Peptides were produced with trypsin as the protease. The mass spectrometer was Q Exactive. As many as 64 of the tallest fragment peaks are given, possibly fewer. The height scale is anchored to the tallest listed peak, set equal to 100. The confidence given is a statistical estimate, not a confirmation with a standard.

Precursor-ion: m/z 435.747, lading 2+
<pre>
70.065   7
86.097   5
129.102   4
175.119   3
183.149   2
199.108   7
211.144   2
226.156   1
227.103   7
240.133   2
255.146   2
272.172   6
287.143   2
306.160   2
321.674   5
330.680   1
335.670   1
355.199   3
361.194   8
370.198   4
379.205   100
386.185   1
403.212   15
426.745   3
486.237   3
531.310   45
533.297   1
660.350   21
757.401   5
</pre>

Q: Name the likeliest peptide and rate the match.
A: LPEKMPR
Confidence: 0.99

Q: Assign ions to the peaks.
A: 70.065: P immonium, 86.097: L/I immonium, 175.119: y(1), 183.149: a(2), 199.108: internal PE-CO, 211.144: b(2), 227.103: internal PE, 255.146: y(2)-NH3, 272.172: y(2), 321.674: y(5)-H2O++, 330.680: y(5)++, 355.199: internal PEK, 370.198: y(6)-H2O++, 379.205: y(6)++, 386.185: y(3)-NH3, 403.212: y(3), 426.745: precursor-H2O++, 486.237: internal PEKM, 531.310: y(4), 660.350: y(5), 757.401: y(6)